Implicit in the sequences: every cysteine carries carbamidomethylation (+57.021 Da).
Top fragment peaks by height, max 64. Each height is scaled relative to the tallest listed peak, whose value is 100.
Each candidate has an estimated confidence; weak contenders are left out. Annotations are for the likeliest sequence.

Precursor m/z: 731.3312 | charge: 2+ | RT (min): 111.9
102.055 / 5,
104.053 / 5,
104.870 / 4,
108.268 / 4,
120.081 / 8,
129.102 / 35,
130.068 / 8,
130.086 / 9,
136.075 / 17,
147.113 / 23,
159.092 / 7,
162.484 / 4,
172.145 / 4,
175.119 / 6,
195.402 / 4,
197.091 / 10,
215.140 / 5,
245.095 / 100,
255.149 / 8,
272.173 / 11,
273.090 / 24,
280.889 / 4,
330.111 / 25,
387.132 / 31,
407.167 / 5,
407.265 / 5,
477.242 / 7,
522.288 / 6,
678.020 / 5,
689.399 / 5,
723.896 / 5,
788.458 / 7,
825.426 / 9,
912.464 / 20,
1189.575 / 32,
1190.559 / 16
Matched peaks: [(147.113, "y1 +K"), (407.265, "y3 +FI"), (522.288, "y4 +D"), (825.426, "y7 +TTT"), (912.464, "y8 +S"), (1189.575, "y11 +GGY"), (273.090, "b2 +(+26.02)-DM"), (330.111, "b3 +G"), (387.132, "b4 +G"), (129.102, "y1-H2O"), (130.086, "y1-NH3"), (245.095, "a2"), (104.053, "imm. M"), (120.081, "imm. F"), (136.075, "imm. Y")]
Best match: (+26.02)-DMGGYSTTTDFIK
Assignment confidence: highly likely
Mods: an acetaldehyde adduct on the N-terminus
Bond coverage: 8 of 12
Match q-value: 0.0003
From protein: Isocitrate dehydrogenase [NAD] subunit, mitochondrial (Idh3b, Q91VA7)

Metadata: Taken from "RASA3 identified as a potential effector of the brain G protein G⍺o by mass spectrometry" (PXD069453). Species of origin: Mus musculus. Recorded for this sample: material: whole brain lysate immunoprecipitate; treatment: control IgG IP; extract: gel plug in-gel tryptic digest. Peptides were produced with trypsin as the protease. These are HCD spectra acquired on Q Exactive Plus.